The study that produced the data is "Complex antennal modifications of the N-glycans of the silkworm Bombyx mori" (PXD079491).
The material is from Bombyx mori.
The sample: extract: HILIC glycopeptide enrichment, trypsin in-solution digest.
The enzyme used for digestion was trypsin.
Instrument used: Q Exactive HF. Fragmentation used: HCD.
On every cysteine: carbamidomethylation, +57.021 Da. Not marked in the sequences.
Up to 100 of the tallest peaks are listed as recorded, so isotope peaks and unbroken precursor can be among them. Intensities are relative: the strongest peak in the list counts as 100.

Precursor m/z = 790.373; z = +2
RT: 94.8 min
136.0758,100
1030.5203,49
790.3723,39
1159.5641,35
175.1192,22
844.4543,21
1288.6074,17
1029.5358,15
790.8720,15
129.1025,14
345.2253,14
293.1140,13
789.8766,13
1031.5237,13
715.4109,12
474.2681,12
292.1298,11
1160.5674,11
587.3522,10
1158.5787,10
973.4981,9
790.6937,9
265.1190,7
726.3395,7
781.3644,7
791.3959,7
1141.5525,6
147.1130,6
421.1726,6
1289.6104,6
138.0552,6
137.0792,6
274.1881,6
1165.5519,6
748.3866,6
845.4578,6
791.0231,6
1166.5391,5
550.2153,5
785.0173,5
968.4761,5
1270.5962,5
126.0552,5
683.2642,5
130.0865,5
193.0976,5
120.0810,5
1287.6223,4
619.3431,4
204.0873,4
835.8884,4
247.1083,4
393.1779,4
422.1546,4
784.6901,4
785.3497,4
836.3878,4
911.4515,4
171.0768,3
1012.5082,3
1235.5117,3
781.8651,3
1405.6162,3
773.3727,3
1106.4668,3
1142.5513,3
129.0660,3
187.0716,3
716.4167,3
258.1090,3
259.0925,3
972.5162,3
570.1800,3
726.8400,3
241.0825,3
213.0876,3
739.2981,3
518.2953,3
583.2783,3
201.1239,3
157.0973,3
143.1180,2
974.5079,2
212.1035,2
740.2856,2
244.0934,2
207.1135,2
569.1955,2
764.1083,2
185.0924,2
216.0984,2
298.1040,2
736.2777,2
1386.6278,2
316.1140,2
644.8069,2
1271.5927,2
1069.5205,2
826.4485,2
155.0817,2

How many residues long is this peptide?
A total of 14 residues.

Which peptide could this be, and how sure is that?
GAYEEGQ[+0.9840]EQLEAVR (99%)

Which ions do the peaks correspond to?
129.0660 = b(2)+, 136.0758 = Imm-Y, 137.0792 = Imm-Y 13C, 175.1192 = y(1)+, 187.0716 = internal-EG, 241.0825 = internal-EE-H2O, 258.1090 = internal-EQ, 259.0925 = internal-EE, 265.1190 = internal-YE-CO, 274.1881 = y(2)+, 292.1298 = b(3)+, 293.1140 = internal-YE, 298.1040 = internal-EEG-H2O, 316.1140 = internal-EEG, 345.2253 = y(3)+, 393.1779 = a(4)+, 421.1726 = b(4)+, 422.1546 = internal-YEE, 474.2681 = y(4)+, 550.2153 = b(5)+, 587.3522 = y(5)+, 644.8069 = y(11)++, 715.4109 = y(6)+, 716.4167 = y(6)+ 13C, 726.3395 = y(12)++, 726.8400 = y(12)++ 13C, 736.2777 = b(7)+, 781.3644 = parent-H2O++, 781.8651 = parent-H2O++ 13C, 790.3723 = parent++, 790.8720 = parent++ 13C, 826.4485 = y(7)-H2O+, 844.4543 = y(7)+, 845.4578 = y(7)+ 13C, 973.4981 = y(8)+, 974.5079 = y(8)+ 13C, 1012.5082 = y(9)-H2O+, 1030.5203 = y(9)+, 1031.5237 = y(9)+ 13C, 1106.4668 = b(10)+, 1141.5525 = y(10)-H2O+, 1142.5513 = y(10)-H2O+ 13C, 1159.5641 = y(10)+, 1160.5674 = y(10)+ 13C, 1235.5117 = b(11)+, 1270.5962 = y(11)-H2O+, 1271.5927 = y(11)-H2O+ 13C, 1288.6074 = y(11)+, 1289.6104 = y(11)+ 13C, 1405.6162 = b(13)+

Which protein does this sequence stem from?
Myosin heavy chain, muscle (A0A8R2LWZ0), residues 1491 to 1504; number of other genes with the same peptide: 26.